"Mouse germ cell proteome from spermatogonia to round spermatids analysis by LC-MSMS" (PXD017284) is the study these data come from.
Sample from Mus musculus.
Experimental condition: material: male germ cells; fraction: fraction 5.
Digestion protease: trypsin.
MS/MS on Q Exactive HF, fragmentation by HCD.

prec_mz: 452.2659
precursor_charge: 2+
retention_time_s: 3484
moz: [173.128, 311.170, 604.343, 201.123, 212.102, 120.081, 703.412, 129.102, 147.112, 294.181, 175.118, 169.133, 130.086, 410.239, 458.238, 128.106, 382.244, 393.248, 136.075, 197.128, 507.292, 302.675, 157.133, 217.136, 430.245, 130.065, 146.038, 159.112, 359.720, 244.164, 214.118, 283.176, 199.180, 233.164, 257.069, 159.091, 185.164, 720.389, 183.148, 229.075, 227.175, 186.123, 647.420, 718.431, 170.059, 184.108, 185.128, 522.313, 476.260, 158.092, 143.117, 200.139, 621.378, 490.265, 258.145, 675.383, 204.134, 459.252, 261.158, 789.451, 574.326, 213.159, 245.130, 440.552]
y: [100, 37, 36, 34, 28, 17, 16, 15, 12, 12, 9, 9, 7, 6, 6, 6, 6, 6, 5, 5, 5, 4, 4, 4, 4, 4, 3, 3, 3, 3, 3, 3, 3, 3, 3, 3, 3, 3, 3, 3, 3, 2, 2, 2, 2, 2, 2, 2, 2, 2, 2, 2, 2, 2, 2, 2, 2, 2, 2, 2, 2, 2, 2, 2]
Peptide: SIVPNVFK (confidence 99%)
Modifications: none
Elemental formula: C43H70N10O11
Theoretical neutral mass: 902.5226 Da
Precursor mass error: -5.9 ppm
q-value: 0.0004
Source protein: Ubiquitin carboxyl-terminal hydrolase 11 (Usp11, Q99K46)
Location: 324-331
Species: Mus musculus
Residues the ladder does not order: S1-I2
Fragment annotation:
120.08,immonium F
129.10,y1-18
130.09,y1-17
147.11,y1
169.13,int VP-28
173.13,a2
184.11,int PN-28
185.16,int IV-28
186.12,int NV-28
197.13,int VP
201.12,b2
212.10,int PN
213.16,int IV
214.12,int NV
294.18,y2
302.68,y5(2+)
311.17,int VPN
393.25,y3
410.24,int VPNV
458.24,int PNVF
490.27,y4-17
507.29,y4
604.34,y5
703.41,y6